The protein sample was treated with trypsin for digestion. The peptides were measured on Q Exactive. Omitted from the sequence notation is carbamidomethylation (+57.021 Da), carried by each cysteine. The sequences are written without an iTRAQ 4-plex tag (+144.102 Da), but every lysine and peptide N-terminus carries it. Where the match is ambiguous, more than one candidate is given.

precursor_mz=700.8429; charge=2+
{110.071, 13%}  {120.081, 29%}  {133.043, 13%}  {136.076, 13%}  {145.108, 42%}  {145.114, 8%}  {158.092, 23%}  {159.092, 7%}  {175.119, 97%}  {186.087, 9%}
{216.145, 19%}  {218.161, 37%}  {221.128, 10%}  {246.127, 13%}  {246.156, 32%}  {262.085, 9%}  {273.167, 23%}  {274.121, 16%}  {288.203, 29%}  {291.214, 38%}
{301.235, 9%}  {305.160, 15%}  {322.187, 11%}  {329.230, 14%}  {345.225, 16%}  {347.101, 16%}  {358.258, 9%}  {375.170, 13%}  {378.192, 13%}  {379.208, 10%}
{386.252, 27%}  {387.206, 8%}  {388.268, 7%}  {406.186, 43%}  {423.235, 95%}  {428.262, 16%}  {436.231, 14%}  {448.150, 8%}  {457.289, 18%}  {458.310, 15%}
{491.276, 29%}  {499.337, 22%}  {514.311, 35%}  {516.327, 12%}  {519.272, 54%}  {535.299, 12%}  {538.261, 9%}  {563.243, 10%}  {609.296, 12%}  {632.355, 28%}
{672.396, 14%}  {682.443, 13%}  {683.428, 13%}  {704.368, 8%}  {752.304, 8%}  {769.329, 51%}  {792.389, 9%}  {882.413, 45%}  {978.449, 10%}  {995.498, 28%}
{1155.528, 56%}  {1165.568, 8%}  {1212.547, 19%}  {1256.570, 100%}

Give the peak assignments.
F immonium at 120.081, C(cam) immonium at 133.043, intact tag at 145.108, y1-17 at 158.092, y1 at 175.119, a1 at 218.161, int CL-28 at 246.127, b1 at 246.156, int CL at 274.121, y2-17 at 305.160, y2 at 322.187, int CAD at 347.101, a2 at 378.192, int CLI at 387.206, b2 at 406.186, y3 at 423.235, int CADT at 448.150, a3 at 491.276, b3 at 519.272, y4 at 538.261, y5 at 609.296, b4 at 632.355, y6-17 at 752.304, y6 at 769.329, b5 at 792.389, y7 at 882.413, b7 at 978.449, y8 at 995.498, y9 at 1155.528

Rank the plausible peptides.
* TCLICADTFR (confident, 99%)

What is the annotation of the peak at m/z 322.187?
It is y2 at m/z 322.187: the last 2 residues (FR), charge 1+.

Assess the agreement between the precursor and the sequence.
The m/z should be 700.8428 in theory, so the error is +0.2 ppm.

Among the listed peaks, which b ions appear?
b1, b2, b3, b4, b5 and b7.